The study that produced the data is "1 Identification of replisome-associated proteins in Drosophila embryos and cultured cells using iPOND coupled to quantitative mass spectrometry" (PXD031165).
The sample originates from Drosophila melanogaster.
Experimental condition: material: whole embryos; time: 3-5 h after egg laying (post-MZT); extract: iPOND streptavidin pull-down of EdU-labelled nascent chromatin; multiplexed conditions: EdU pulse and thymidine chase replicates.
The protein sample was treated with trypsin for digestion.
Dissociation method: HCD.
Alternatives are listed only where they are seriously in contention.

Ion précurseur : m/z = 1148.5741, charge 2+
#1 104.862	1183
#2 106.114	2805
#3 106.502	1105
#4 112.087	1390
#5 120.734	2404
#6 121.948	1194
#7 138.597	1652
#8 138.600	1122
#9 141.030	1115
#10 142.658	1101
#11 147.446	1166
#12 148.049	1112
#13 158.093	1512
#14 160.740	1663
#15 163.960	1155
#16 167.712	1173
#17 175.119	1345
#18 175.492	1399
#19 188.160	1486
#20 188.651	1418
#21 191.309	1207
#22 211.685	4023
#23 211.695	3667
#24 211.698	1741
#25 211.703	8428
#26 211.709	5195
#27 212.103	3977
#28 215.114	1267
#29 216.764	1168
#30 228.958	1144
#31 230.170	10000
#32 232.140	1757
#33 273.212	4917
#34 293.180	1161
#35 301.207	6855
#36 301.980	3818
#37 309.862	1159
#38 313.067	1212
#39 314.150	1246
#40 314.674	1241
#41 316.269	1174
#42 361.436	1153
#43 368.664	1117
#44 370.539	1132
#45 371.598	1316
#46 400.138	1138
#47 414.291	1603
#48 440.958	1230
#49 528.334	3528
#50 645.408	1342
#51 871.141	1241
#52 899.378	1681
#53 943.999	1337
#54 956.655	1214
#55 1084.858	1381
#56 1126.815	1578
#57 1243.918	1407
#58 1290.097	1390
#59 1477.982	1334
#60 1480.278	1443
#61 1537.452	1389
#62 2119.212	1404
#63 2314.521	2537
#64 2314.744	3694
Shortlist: {"(+229.16)-ALNIGDQFPNFTAETSEGR": 0.90}
Chemical formula: C97[13C]4H155N26[15N]O34; Calculated monoisotopic mass: 2295.1334 Da; Bonds covered: 5 of 18; Neutral mass: 2295.134 Da
Peak labels:
* 175.12 = y1
* 232.14 = y2
* 301.21 = b1
* 414.29 = b2
* 528.33 = b3
* 158.09 = y1-NH3
* 215.11 = y2-NH3
* 273.21 = a1
* 112.09 = R-NH3 immonium
* 230.17 = cleaved tag